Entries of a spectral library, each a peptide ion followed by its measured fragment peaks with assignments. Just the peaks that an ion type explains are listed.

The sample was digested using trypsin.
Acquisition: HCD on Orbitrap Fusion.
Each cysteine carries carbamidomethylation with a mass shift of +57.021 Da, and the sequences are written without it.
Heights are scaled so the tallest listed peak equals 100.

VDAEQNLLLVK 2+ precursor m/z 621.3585
129.102 35 y(1)-H2O
130.086 28 y(1)-NH3
147.112 67 y(1)
187.107 65 a(2)
215.102 100 b(2)
286.139 28 b(3)
827.534 58 y(7)
956.576 37 y(8)
1027.614 69 y(9)
1142.640 62 y(10)
Confidence: 98%

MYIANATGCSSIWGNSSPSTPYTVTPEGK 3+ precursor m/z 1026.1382
159.091 40 immonium W
204.134 16 y(2)
261.123 11 int. PY
267.115 27 a(2)
286.138 11 int. PST
295.110 47 b(2)
358.151 9 int. WGN
408.194 25 b(3)
430.229 100 y(4)
531.276 67 y(5)
630.348 12 y(6)
638.823 22 y(12)++
647.287 16 b(6)-NH3
664.312 12 b(6)
991.507 77 y(9)
1092.560 14 y(10)
1093.565 15 y(10) isotope
1251.549 22 b(12)-H2O
1276.640 99 y(12)
1363.670 23 y(13)
1621.770 27 y(16)
Confidence: 99%

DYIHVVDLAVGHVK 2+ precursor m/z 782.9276
136.075 100 immonium Y
147.112 52 y(1)
228.134 39 int. AVG
246.181 18 y(2)
251.102 27 a(2)
279.097 30 b(2)
529.240 49 b(4)
587.340 32 y(11)++
628.309 33 b(5)
723.451 38 y(7)
838.477 19 y(8)
937.545 58 y(9)
1036.614 37 y(10)
1173.670 27 y(11)
Confidence: 99%

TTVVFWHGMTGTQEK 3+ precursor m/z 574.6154
147.113 54 y(1)
159.092 37 immonium W
175.108 85 a(2)
185.092 56 b(2)-H2O
203.102 62 b(2)
258.145 30 y(2)-H2O
284.160 51 b(3)-H2O
494.730 69 y(9)++
587.769 35 y(10)++
661.303 54 y(11)++
663.325 22 y(6)
710.837 62 y(12)++
760.371 48 y(13)++
851.392 100 y(8)
988.450 62 y(9)
1174.531 19 y(10)
Confidence: 99%